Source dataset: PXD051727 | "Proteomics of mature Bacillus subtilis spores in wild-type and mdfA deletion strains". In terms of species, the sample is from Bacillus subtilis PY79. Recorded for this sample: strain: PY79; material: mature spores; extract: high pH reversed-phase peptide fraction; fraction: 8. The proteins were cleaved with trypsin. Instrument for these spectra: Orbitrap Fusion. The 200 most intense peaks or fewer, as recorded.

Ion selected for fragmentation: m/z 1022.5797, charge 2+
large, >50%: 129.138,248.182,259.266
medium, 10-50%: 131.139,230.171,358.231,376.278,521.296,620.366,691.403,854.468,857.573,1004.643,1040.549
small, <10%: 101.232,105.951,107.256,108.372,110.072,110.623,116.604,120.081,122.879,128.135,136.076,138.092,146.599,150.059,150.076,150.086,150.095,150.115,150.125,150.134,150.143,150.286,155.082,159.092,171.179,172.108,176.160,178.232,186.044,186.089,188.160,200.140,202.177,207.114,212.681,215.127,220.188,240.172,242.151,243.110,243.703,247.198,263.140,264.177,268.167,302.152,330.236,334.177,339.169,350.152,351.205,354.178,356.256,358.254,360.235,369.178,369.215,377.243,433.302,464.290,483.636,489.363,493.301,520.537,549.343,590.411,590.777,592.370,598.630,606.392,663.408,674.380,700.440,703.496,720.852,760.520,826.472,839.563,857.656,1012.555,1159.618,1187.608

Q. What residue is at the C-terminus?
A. K (lysine).

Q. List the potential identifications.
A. [TMT6plex]-QYVAYWFPGLTIK[TMT6plex]
Confidence: 90%

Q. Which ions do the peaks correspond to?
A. 120.081: Imm-F, 128.135: tag reporter, 129.138: tag reporter, 131.139: tag reporter, 136.076: Imm-Y, 155.082: int. PG, 159.092: Imm-W, 230.171: whole tag, 263.140: int. YV, 268.167: int. PGL, 302.152: int. FPG, 330.236: a1, 334.177: int. YVA, 350.152: int. YW, 358.231: b1, 369.215: int. PGLT, 376.278: y1, 489.363: y2, 493.301: a2, 521.296: b2, 590.411: y3, 592.370: a3, 620.366: b3, 663.408: a4, 674.380: b4-NH3, 691.403: b4, 703.496: y4, 760.520: y5, 826.472: a5, 839.563: y6-H2O, 854.468: b5, 857.573: y6, 1004.643: y7, 1012.555: a6, 1040.549: b6, 1159.618: a7, 1187.608: b7

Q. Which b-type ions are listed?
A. b1, b2, b3, b4, b5, b6 and b7.

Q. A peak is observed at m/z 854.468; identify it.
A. m/z 854.468 is b5: the first 5 residues (QYVAY), charge 1+.

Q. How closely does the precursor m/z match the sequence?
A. Referenced to the computed m/z of 1022.5872, the error is -7.4 ppm.